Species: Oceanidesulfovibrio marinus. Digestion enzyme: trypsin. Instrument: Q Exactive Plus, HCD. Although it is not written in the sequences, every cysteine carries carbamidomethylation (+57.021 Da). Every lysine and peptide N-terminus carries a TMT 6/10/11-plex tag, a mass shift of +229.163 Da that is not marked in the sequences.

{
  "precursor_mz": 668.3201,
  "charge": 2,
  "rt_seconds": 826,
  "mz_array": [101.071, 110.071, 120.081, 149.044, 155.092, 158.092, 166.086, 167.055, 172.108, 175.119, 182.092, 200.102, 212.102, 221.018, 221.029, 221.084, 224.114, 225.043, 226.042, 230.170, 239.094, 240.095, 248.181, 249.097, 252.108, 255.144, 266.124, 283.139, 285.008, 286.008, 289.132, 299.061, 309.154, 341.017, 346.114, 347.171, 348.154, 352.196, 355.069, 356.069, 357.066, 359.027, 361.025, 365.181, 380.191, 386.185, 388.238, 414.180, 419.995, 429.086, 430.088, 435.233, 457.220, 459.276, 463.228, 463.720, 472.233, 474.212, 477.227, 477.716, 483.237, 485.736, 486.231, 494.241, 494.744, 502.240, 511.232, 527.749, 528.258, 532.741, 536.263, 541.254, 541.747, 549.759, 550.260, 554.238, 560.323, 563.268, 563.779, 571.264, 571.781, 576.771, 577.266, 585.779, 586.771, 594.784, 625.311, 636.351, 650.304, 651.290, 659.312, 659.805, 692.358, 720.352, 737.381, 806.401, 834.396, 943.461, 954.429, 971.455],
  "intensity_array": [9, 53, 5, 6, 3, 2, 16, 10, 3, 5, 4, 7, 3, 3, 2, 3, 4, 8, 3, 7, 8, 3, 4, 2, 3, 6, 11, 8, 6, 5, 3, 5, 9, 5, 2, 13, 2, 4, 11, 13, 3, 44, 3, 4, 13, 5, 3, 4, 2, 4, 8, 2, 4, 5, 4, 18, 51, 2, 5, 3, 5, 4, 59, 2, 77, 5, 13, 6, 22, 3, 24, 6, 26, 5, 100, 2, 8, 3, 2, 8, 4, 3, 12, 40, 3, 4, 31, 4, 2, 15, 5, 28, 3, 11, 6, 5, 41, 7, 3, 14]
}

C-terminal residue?
Phenylalanine, i.e. F.

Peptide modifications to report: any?
No, nothing to report.

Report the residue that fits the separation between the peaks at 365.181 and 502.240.
Taking the difference yields 137.059, in agreement with histidine (H), residue mass 137.059.

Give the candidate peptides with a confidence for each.
GTATCNHQAF (confidence 0.99)

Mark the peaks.
101.071 Imm-Q, 110.071 Imm-H, 120.081 Imm-F, 166.086 y1, 172.108 int QA-CO, 200.102 int QA, 224.114 int NH-CO, 230.170 whole tag, 252.108 int NH, 266.124 int HQ, 347.171 y3-H2O, 348.154 y3-NH3, 365.181 y3, 388.238 b2, 459.276 b3, 477.227 b7-H2O^2, 477.716 b7-NH3^2, 486.231 b7^2, 502.240 y4, 541.254 b8-H2O^2, 541.747 b8-NH3^2, 550.260 b8^2, 560.323 b4, 576.771 b9-H2O^2, 577.266 b9-NH3^2, 585.779 b9^2, 659.312 prec-H2O^2, 659.805 prec-NH3^2, 692.358 a5, 720.352 b5, 806.401 a6, 834.396 b6, 943.461 a7, 954.429 b7-NH3, 971.455 b7

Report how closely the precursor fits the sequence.
Calculated m/z: 668.3193; error: +1.2 ppm.

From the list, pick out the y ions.
y1, y3 and y4.

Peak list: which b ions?
b2, b3, b4, b5, b6, b7, b8 and b9.